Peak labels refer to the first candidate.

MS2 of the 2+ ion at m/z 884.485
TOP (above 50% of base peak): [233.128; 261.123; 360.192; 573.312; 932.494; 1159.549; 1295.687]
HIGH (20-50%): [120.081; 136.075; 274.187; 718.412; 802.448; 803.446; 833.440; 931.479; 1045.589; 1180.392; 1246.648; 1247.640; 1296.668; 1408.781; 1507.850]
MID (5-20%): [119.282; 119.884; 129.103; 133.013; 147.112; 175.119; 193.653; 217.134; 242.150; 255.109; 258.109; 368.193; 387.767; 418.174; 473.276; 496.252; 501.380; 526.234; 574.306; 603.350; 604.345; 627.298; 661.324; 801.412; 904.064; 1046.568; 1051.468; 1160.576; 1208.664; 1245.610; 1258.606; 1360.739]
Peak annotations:
ion	m/z
y1-H2O	129.103
Imm-Y	136.075
y1	147.112
a2	233.128
b2	261.123
b3	360.192
b4	473.276
y6	718.412
y7	833.440
y8	932.494
y9	1045.589
y10	1208.664
y11	1295.687
y12	1408.781
y13	1507.850
Suggested sequence: PYVISYLVDLDMVLK 0.99
PTMs: none
Chemical formula: C84H134N16O23S
Order taken from the database: P1-Y2, L10-L14

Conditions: Material from Homo sapiens was analysed. Experimental condition: material: skin. The proteins were cleaved with trypsin. Instrument: Orbitrap Exploris 480, HCD.